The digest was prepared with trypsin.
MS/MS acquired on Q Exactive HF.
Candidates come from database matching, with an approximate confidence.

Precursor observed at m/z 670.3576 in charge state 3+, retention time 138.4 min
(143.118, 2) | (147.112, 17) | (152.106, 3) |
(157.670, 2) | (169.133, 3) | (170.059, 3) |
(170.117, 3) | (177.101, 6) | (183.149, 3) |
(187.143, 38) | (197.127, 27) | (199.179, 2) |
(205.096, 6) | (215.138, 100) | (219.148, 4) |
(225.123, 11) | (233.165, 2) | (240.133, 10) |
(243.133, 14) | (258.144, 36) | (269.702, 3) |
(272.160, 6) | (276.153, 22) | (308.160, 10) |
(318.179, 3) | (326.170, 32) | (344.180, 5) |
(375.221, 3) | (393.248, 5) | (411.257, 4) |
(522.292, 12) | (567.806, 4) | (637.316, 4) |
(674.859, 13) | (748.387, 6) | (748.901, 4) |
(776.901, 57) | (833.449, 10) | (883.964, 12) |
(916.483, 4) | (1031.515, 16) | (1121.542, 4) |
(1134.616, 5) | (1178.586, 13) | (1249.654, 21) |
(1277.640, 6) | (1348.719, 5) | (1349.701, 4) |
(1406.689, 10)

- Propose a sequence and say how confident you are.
  EITLGFVDLLRDDFVEK
Posterior probability: 99%

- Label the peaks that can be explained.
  {"y1": 147.112, "y2": 276.153, "y3": 375.221, "y4": 522.292, "y5": 637.316, "y9": 1134.616, "y9^2": 567.806, "y10": 1249.654, "y11": 1348.719, "y11^2": 674.859, "y12^2": 748.387, "y13^2": 776.901, "y14^2": 833.449, "y15^2": 883.964, "b2": 243.133, "b3": 344.180, "y2-H2O": 258.144, "b2-H2O": 225.123, "b3-H2O": 326.170, "a2": 215.138, "internal GF-CO": 177.101, "internal GF": 205.096, "internal TLG": 272.160, "internal LGF": 318.179}

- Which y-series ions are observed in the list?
  y1, y2, y3, y4, y5, y9, y10, y11, y12, y13, y14 and y15.

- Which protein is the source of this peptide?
  Ribulose bisphosphate carboxylase large chain (rbcL, P27066), residues 340 to 356.

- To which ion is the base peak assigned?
  The m/z 215.138 peak is a2, meaning the first 2 residues (EI), charge 1+, minus CO.